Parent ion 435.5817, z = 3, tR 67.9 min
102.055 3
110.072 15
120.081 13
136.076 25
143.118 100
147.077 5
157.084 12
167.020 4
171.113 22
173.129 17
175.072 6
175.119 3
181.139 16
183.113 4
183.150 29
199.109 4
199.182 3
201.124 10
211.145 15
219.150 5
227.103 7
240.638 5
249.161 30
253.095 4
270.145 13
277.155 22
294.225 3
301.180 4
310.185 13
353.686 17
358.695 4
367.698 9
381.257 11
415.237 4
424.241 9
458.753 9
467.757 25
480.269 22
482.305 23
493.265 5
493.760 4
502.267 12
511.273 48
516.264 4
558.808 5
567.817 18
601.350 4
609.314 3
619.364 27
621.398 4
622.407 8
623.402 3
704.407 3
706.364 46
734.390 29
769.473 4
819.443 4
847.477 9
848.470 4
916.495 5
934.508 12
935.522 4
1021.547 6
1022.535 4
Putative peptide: GLLSSLDHTSIR(+6.02)
Match probability: 99%
Modifications: a heavy SILAC label on R12; Precursor error: +3.2 ppm; Explained intensity: 60%; Backbone bonds with an ion: 10 of 11; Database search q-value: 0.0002; Source protein: Cytochrome c1, heme protein, mitochondrial (CYC1, P08574); Protein's organism: Homo sapiens; Order not fixed by the main ion series: G1-L2
Assignments:
102.055 3 n/a
110.072 15 imm(H)
120.081 13 n/a
136.076 25 n/a
143.118 100 a2
147.077 5 internal SS-CO
157.084 12 n/a
167.020 4 n/a
171.113 22 b2
173.129 17 internal LS-CO
175.072 6 internal SS
175.119 3 n/a
181.139 16 y1
183.113 4 internal LS-H2O
183.150 29 n/a
199.109 4 n/a
199.182 3 n/a
201.124 10 internal LS
211.145 15 n/a
219.150 5 n/a
227.103 7 n/a
240.638 5 n/a
249.161 30 n/a
253.095 4 internal DH
270.145 13 n/a
277.155 22 n/a
294.225 3 y2
301.180 4 y5-H2O^2
310.185 13 y5^2
353.686 17 n/a
358.695 4 y6-H2O^2
367.698 9 y6^2
381.257 11 y3
415.237 4 y7-H2O^2
424.241 9 y7^2
458.753 9 y8-H2O^2
467.757 25 y8^2
480.269 22 n/a
482.305 23 y4
493.265 5 n/a
493.760 4 n/a
502.267 12 y9-H2O^2
511.273 48 y9^2
516.264 4 n/a
558.808 5 y10-H2O^2
567.817 18 y10^2
601.350 4 y5-H2O
609.314 3 n/a
619.364 27 y5
621.398 4 n/a
622.407 8 n/a
623.402 3 n/a
704.407 3 n/a
706.364 46 n/a
734.390 29 y6
769.473 4 n/a
819.443 4 n/a
847.477 9 y7
848.470 4 n/a
916.495 5 y8-H2O
934.508 12 y8
935.522 4 n/a
1021.547 6 y9
1022.535 4 n/a

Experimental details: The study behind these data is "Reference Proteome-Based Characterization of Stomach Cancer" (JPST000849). Sample organism: Homo sapiens. Conditions of this sample: strain: SNU-16; material: cells; health: stomach cancer; fraction: fraction 6. For digestion, trypsin was used. Setup: Q Exactive, HCD.